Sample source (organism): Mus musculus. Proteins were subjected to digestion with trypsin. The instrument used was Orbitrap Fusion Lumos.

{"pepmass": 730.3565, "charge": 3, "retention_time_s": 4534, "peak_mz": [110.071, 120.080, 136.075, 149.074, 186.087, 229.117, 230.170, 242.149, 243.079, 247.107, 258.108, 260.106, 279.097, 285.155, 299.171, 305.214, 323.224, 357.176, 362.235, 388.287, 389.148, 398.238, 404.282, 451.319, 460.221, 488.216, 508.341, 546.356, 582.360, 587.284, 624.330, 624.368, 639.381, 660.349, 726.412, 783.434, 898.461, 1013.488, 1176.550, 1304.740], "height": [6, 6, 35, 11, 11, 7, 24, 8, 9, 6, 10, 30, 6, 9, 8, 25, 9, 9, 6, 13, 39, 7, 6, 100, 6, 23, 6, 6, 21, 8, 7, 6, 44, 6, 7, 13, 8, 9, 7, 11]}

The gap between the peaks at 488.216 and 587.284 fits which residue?
Gap 99.068: valine (V), residue mass 99.068.

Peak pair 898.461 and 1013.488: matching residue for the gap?
The separation is 115.027, consistent with aspartate (D) at residue mass 115.027.

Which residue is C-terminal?
K, that is, lysine.

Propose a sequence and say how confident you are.
MQEVVANLQYDDGSGMK[TMTpro] (prob. 0.99)

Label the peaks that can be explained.
immonium Y 136.075, AN internal 186.087, EV internal 229.117, LQ internal 242.149, b2-NH3+ 243.079, QE internal 258.108, b2+ 260.106, YD internal 279.097, VAN internal 285.155, ANL internal 299.171, whole tag 305.214, QEV internal 357.176, b3+ 389.148, VANL internal 398.238, y1+ 451.319, a4+ 460.221, b4+ 488.216, y2+ 582.360, b5+ 587.284, y3+ 639.381, y4+ 726.412, y5+ 783.434, y6+ 898.461, y7+ 1013.488

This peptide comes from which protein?
DNA damage-binding protein 1 (Ddb1, Q3U1J4), residues 1105 to 1121.

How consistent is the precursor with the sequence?
Error +0.5 ppm vs. calculated m/z 730.3561.

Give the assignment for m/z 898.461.
m/z 898.461 is due to y6+, that is, the last 6 residues (DGSGMK), charge 1+.

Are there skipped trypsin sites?
Zero missed sites.